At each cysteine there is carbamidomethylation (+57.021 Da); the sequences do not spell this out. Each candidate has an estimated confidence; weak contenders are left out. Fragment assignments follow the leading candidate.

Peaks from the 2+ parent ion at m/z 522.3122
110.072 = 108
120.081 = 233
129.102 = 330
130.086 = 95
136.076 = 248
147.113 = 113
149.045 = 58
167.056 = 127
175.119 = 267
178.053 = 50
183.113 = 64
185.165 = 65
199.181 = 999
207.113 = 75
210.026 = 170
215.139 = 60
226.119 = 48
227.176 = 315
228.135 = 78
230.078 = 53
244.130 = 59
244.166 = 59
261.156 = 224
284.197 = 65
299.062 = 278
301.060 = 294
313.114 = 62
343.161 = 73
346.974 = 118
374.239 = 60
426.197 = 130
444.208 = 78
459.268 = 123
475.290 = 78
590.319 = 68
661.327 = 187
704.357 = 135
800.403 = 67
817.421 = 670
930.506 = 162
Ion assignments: 147.113 (y1 +K), 261.156 (y2 +N), 374.239 (y3 +I), 475.290 (y4 +T), 590.319 (y5 +D), 704.357 (y6 +N), 227.176 (b2 +LL), 129.102 (y1-H2O), 130.086 (y1-NH3), 244.130 (y2-NH3), 199.181 (a2), 343.161 (int. LND), 444.208 (int. LNDT)
Peptide: LLLNDTINK (0.90)
Modifications: none; Molecular formula: C46H82N12O15; Theoretical neutral mass: 1042.6023 Da; Error: +7.3 ppm; Matched intensity: 40%; Backbone bonds with an ion: 7 of 8; Source protein: WD repeat-containing protein 87 (WDR87, Q6ZQQ6); Residues: 15-23; Observed mass: 1042.610 Da; Order not fixed by the main ion series: none

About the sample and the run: The sample derives from Homo sapiens. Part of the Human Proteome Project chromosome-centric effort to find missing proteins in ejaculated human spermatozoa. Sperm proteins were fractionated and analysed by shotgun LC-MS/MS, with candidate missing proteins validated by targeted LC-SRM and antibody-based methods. Conditions of this sample: material: ejaculated spermatozoa. Proteins were cut into peptides with trypsin. The spectra were recorded with HCD fragmentation.